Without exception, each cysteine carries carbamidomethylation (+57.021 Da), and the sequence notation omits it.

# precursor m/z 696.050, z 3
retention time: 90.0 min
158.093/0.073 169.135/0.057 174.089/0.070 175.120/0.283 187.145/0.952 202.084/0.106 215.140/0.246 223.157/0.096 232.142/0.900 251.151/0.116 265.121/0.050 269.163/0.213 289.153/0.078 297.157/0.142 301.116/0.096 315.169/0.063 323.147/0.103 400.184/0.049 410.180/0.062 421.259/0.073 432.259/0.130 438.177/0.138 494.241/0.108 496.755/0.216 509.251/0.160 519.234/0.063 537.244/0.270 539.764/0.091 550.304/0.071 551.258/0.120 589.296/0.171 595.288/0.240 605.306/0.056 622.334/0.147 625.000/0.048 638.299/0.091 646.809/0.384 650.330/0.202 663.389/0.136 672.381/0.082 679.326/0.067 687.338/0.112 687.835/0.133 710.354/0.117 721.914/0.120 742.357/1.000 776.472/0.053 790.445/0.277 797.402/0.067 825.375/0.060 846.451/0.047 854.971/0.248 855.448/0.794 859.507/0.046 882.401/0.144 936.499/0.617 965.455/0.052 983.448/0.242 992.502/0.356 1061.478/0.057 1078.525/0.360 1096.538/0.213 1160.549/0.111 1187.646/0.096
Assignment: TLYEHVRPEGQILEFVR - 90%
Modifications: none
Chemical formula: C95H148N26O27
Intensity explained: 28%
Bonds covered: 11 of 16
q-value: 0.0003
From protein: Phospholipase B-like (A0A8R2R9W6)
Location: 294-310
Organism: Bombyx mori
Observed mass: 2085.128 Da
Stretches of unproven order: T1-L2, P8-Q11, F15-V16
Peak identities:
y1-NH3+	158.093
y1+	175.120
a2+	187.145
b2+	215.140
y3+	421.259
y4+	550.304
y5+	663.389
y11++	672.381
y12++	721.914
y6+	776.472
y13++	790.445
y14-NH3++	846.451
y14++	854.971
y15++	936.499
y10+	1187.646

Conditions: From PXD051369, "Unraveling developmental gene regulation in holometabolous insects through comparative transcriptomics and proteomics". Organism of origin: Bombyx mori. Conditions of this sample: material: whole animal; time: egg, freshly laid (white); stage: egg. Enzyme: trypsin. Spectra from Orbitrap Exploris 480, fragmentation method HCD.